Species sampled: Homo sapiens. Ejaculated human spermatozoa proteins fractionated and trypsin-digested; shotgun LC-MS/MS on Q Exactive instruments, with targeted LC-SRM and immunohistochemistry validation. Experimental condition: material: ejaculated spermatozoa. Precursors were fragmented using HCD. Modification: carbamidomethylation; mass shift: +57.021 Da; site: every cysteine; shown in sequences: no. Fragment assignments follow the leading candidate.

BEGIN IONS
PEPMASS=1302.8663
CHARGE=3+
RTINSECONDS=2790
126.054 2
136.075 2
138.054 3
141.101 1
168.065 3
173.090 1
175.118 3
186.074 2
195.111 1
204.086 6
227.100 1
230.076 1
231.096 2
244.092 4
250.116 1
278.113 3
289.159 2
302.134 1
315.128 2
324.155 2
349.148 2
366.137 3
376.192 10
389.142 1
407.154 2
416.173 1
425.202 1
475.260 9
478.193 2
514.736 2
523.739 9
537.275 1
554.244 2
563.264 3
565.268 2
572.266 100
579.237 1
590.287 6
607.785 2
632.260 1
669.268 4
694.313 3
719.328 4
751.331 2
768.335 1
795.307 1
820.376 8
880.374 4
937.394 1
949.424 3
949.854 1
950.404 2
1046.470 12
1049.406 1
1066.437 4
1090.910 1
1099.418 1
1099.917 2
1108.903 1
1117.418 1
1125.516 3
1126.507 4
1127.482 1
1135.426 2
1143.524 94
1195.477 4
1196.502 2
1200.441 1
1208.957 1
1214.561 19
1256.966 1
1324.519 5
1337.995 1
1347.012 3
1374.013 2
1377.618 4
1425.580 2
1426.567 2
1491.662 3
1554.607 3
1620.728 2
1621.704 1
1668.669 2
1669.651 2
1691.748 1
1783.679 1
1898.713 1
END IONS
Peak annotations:
mz,ion
175.118,y1 +R
289.159,y2 +N
376.192,y3 +S
475.260,y4 +V
590.287,y5 +D
719.328,y6 +E
820.376,y7 +T
949.424,y8 +E
1046.470,y9 +P
523.739,y9^2
1143.524,y10 +P
572.266,y10^2
1214.561,y11 +A
607.785,y11^2
1377.618,y12 +Y
1491.662,y13 +N
1620.728,y14 +E
1691.748,y15 +A
244.092,b3 +DAG
565.268,b6 +LAH
694.313,b7 +E
751.331,b8 +G
880.374,b9 +E
937.394,b10 +G
1066.437,b11 +E
1195.477,b12 +E
1324.519,b13 +E
1425.580,b14 +T
1554.607,b15 +E
1669.651,b16 +N[+0.9840]
1783.679,b17 +N
1898.713,b18 +D
949.854,b18^2
1347.012,b25^2
514.736,y9-H2O^2
1125.516,y10-H2O
1126.507,y10-NH3
563.264,y10-H2O^2
1099.418,b21-H2O^2
1099.917,b21-NH3^2
1135.426,b22-NH3^2
1256.966,b24-NH3^2
1337.995,b25-H2O^2
1374.013,b26-NH3^2
537.275,a6
173.090,TA internal
195.111,PP internal
227.100,PE internal
230.076,N[+0.9840]N internal
231.096,ET internal
250.116,NY-CO internal
278.113,NY internal
302.134,ETA internal
315.128,AEN internal
324.155,PPE internal
349.148,NYA internal
389.142,ENY-H2O internal
407.154,ENY internal
416.173,TAEN internal
425.202,PPET internal
478.193,AENY internal
554.244,PPETE internal
669.268,PPETED internal
136.075,imm. Y
Proposed sequence: DAGLAHEGEGEEETEN[+0.9840]NDSETAENYAPPETEDVSNR
ID confidence: 60%
Alternatives: DAGLAHEGEGEEETENN[+0.9840]DSETAENYAPPETEDVSNR, 40%
The peaks do not settle the modification site.
Protein match: Sperm acrosome membrane-associated protein 1 (SPACA1, Q9HBV2)